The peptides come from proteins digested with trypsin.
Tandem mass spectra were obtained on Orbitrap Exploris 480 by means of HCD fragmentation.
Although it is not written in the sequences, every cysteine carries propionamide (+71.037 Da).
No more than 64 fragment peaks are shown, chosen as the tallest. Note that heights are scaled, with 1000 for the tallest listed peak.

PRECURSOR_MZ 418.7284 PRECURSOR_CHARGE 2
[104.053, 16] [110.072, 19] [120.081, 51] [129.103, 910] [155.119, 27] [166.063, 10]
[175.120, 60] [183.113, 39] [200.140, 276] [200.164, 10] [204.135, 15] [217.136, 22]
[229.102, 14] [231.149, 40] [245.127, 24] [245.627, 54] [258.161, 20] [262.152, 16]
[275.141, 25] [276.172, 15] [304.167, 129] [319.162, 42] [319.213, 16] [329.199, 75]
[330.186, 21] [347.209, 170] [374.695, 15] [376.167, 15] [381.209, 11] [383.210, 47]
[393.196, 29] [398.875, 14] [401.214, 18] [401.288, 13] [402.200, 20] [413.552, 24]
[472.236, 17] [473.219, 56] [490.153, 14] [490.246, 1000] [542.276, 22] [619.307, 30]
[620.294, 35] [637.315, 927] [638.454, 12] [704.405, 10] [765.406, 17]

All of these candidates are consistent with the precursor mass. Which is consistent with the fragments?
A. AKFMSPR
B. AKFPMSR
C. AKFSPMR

Candidate B, AKFPMSR. For the b and y ions, the match counts are 9 for A, 11 for B and 9 for C.

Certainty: firm
Matched peaks: 104.053: imm M; 120.081: imm F; 175.120: y1; 183.113: b2-NH3; 200.140: b2; 229.102: PM internal; 245.127: y2-NH3; 245.627: y4²⁺; 262.152: y2; 276.172: KF internal; 319.162: y5²⁺; 319.213: a3; 329.199: b3-H2O; 330.186: b3-NH3; 347.209: b3; 374.695: y6-NH3²⁺; 376.167: y3-NH3; 383.210: y6²⁺; 393.196: y3; 472.236: y4-H2O; 473.219: y4-NH3; 490.246: y4; 619.307: y5-H2O; 620.294: y5-NH3; 637.315: y5; 765.406: y6